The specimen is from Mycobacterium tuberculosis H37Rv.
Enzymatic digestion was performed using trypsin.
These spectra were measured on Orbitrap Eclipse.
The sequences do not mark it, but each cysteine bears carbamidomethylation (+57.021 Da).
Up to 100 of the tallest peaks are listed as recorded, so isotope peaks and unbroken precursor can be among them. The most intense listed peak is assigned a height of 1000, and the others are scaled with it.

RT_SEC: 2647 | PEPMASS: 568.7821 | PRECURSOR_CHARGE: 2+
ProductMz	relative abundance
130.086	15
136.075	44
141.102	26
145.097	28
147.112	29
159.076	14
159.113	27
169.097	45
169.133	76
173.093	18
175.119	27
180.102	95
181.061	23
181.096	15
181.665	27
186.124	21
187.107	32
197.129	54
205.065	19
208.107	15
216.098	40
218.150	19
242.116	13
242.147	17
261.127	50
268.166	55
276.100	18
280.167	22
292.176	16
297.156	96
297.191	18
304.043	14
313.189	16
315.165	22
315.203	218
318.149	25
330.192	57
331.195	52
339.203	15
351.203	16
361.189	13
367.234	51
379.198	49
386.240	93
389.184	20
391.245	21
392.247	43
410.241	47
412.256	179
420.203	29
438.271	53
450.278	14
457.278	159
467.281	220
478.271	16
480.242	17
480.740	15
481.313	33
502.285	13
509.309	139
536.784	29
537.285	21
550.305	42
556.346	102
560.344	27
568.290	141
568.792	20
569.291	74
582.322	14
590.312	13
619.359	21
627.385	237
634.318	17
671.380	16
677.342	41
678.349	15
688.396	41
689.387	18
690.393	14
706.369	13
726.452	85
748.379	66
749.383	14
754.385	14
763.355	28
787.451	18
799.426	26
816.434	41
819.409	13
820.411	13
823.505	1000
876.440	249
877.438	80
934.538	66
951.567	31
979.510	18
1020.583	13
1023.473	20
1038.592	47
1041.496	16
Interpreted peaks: 175.119 = y1; 197.129 = b2-CH4SO; 261.127 = b2; 318.149 = b3; 361.189 = a4; 389.184 = b4; 420.203 = y4; 536.784 = prec-CH4SO++; 537.285 = prec-CH4SO++ isotope; 590.312 = y6; 677.342 = y7; 678.349 = y7 isotope; 748.379 = y8; 749.383 = y8 isotope; 819.409 = y9; 820.411 = y9 isotope; 876.440 = y10; 877.438 = y10 isotope; 1023.473 = y11
Rank 1: IM(ox)GAASAVGMGR [0.90]
Formula: C45H81N15O15S2
Monoisotopic mass: 1135.5478 Da
Error: +1.6 ppm
Intensity explained: 15%
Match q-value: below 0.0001
From protein: Acyl-CoA dehydrogenase FadE12 (fadE12, P9WQG3)
Residues: 246-257
Species: Mycobacterium tuberculosis
Residues the ladder does not order: A7-V8, G9-G11
Apparently also in the isolation window: VSQPVAVAAPAK, 2+, precursor 569.34. Ions: 147.112 = y1; 187.107 = b2; 218.150 = y2; 315.165 = b3; 315.203 = y3; 386.240 = y4; 457.278 = y5; 556.346 = y6; 582.322 = b6; 627.385 = y7; 726.452 = y8; 823.505 = y9; 951.567 = y10; 1038.592 = y11